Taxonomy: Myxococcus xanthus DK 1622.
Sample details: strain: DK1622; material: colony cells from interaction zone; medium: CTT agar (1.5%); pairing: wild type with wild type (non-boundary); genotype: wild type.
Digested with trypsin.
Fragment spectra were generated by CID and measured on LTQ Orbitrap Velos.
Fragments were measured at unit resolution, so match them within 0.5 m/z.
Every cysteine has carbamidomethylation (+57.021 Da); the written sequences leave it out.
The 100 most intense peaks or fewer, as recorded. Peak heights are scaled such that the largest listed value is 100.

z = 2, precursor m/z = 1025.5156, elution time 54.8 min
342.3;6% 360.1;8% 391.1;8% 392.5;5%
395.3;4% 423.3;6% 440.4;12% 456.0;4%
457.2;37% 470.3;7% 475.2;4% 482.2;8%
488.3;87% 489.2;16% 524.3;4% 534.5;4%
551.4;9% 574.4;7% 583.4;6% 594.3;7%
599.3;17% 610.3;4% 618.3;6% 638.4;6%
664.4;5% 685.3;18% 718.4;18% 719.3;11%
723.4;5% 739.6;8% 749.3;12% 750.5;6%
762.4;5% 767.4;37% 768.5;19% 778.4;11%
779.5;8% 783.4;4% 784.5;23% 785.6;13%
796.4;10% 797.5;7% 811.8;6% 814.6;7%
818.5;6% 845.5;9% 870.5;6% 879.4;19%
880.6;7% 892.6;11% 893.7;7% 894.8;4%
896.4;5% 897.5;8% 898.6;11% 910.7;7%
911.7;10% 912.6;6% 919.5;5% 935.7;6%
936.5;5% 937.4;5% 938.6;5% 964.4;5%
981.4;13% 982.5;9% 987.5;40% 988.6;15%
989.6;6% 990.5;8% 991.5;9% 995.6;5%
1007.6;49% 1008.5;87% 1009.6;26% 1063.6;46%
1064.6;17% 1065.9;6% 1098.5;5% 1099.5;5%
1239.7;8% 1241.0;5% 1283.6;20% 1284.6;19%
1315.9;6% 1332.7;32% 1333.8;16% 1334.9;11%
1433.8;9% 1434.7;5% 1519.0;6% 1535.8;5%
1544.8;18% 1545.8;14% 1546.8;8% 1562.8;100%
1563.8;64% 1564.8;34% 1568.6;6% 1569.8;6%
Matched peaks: 391.1 [y3] | 488.3 [y4] | 718.4 [y6] | 987.5 [y9] | 1283.6 [y12] | 482.2 [b4] | 638.4 [b6] | 767.4 [b7] | 1063.6 [b10] | 1332.7 [b13] | 1433.8 [b14] | 1562.8 [b15] | 470.3 [y4-H2O] | 599.3 [y5-H2O] | 1098.5 [y10-NH3] | 749.3 [b7-H2O] | 1544.8 [b15-H2O] | 489.2 [y4 M+1] | 768.5 [b7 M+1] | 988.6 [y9 M+1] | 1064.6 [b10 M+1] | 1284.6 [y12 M+1] | 1333.8 [b13 M+1] | 1434.7 [b14 M+1] | 1563.8 [b15 M+1]
First choice: RPVEGVEPAQPGDTEPPFK, 99%
Modified residues: none | Chemical formula: C91H140N24O30 | Theoretical neutral mass: 2049.0167 Da | Error: -0.0 ppm | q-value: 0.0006 | From protein: Uncharacterized protein (MXAN_3767, Q1D5X4) | Protein positions: 80-98 | Protein's organism: Myxococcus xanthus | Peptide ends: one end was not made by the enzyme